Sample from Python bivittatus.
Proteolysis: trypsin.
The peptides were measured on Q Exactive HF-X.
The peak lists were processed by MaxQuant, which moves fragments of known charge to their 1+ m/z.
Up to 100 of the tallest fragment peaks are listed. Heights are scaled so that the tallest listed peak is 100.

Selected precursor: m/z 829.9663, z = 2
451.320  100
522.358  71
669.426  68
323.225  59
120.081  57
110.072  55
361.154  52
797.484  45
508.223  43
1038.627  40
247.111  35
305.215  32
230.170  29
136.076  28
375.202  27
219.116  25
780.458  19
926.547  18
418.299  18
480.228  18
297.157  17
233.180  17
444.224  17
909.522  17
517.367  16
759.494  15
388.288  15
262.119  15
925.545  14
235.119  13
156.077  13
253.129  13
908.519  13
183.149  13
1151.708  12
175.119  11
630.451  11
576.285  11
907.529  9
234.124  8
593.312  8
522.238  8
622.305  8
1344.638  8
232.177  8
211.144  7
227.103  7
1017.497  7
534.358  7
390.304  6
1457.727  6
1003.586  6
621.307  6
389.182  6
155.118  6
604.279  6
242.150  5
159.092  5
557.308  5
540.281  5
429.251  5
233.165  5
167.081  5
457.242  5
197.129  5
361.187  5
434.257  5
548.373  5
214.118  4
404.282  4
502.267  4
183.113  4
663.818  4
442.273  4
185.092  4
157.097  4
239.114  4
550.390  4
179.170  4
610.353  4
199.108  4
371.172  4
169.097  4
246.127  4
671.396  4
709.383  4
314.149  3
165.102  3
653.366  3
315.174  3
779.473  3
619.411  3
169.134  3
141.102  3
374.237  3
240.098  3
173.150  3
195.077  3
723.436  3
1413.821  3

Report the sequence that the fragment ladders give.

Precursor m/z 829.9663, charge 2+, neutral mass 1657.918 Da.

Start at 19.018 (water plus a proton) and follow the y series from the C-terminus:
y1 451.320: +432.302 = K(+304.21)
y2 522.358: +71.038 = A
y3 669.426: +147.068 = F
y4 797.484: +128.058 = Q
y5 925.545: +128.061 = Q
y6 1038.627: +113.082 = L/I
y7 1151.708: +113.081 = L/I
MH+ exceeds the last y ion by 507.22, corresponding to a stretch that the mass alone does not identify

Beginning at a proton (1.007), read the b ions from the N-terminus:
b2 247.111: +246.104 = maybe M(+15.99) + V; order not shown
b3 361.154: +114.043 = N
b4 508.223: +147.069 = F
b5 621.307: +113.084 = L/I

These steps get as far as [246.104]NFLLQQFAK[TMTpro], leaving the gaps open. L stands for leucine or isoleucine, which have the same mass.

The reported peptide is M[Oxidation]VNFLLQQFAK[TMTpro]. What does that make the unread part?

- M[Oxidation]V: calculated 246.104, observed 246.104
Total: 1657.919 Da calculated, 1657.918 Da from the precursor.

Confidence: 99%
Identified fragments: Imm-F at 120.081, b2-CH4SO at 183.113, int VN at 214.118, a2 at 219.116, int NF-CO at 234.124, int LQ at 242.150, b2 at 247.111, int NF at 262.119, b3-CH4SO at 297.157, whole tag at 305.215, b3 at 361.154, int VNF at 361.187, int NFL at 375.202, b4-CH4SO at 444.224, y1 at 451.320, a4 at 480.228, b4 at 508.223, y2 at 522.358, b5-CH4SO at 557.308, a5 at 593.312, b5-NH3 at 604.279, b5 at 621.307, y3 at 669.426, y4-H2O at 779.473, y4-NH3 at 780.458, y4 at 797.484, y5-NH3 at 908.519, y5 at 925.545, y6 at 1038.627, y7 at 1151.708